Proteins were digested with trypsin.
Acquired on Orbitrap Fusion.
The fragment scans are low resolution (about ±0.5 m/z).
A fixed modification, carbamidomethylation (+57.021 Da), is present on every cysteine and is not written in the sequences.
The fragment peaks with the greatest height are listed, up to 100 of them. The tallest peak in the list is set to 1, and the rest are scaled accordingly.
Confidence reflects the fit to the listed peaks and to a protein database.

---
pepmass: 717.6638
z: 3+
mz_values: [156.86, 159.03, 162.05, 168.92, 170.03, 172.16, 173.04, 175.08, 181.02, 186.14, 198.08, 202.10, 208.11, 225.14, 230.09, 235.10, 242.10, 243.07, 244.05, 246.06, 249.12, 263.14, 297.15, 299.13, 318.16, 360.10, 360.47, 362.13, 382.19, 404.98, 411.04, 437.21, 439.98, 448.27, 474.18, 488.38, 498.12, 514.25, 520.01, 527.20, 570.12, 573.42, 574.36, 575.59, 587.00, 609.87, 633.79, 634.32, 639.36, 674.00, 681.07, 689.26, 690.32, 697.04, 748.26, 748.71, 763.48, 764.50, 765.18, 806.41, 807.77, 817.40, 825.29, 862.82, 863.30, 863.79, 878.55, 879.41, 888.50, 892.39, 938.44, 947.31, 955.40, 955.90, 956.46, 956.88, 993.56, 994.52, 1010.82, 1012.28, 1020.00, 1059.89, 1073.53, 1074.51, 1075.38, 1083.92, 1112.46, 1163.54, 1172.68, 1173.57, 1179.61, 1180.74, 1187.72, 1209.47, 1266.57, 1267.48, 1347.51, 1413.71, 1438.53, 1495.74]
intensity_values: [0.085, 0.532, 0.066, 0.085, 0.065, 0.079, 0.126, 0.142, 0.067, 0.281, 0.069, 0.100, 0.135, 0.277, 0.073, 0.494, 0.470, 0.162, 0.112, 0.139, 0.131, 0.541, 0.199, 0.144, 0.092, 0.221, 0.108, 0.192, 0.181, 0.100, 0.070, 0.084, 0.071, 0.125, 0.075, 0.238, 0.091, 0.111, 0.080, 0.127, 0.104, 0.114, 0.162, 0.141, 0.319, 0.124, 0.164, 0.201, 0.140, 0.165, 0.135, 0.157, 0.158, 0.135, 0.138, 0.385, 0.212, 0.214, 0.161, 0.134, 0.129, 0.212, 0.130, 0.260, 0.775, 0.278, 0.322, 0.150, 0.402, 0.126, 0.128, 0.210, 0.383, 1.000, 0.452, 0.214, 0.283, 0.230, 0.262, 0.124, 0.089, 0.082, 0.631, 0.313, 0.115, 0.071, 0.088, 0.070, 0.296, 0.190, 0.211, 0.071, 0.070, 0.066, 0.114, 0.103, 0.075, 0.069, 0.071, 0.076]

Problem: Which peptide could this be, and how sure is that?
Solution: LQGQGGDGGDSWDDGAFKNVK
Certainty: 99%

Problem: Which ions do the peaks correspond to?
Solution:
159.03 → imm(W)
225.14 → b2-NH3
242.10 → b2
299.13 → b3
439.98 → y8^2+
488.38 → y4
633.79 → y11^2+
639.36 → b7-NH3
748.71 → y14^2+
763.48 → y7
863.30 → y17^2+
878.55 → y8
879.41 → y8 iso1
955.90 → y19^2+
993.56 → y9
1179.61 → y10
1180.74 → y10 iso1
1266.57 → y11
1267.48 → y11 iso1
1495.74 → y14

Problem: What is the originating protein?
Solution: Jacalin-related lectin 11 (JAL11, Q5XF82), residues 301 to 321 (other genes whose proteins hold it: 2).

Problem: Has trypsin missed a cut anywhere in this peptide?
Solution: The chain stayed uncut after K18, which makes 1.

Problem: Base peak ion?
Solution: The peak at m/z 955.90 is the ion y19^2+, which here means the last 19 residues (GQGGDGGDSWDDGAFKNVK), charge 2+.

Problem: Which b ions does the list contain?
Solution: b2 and b3.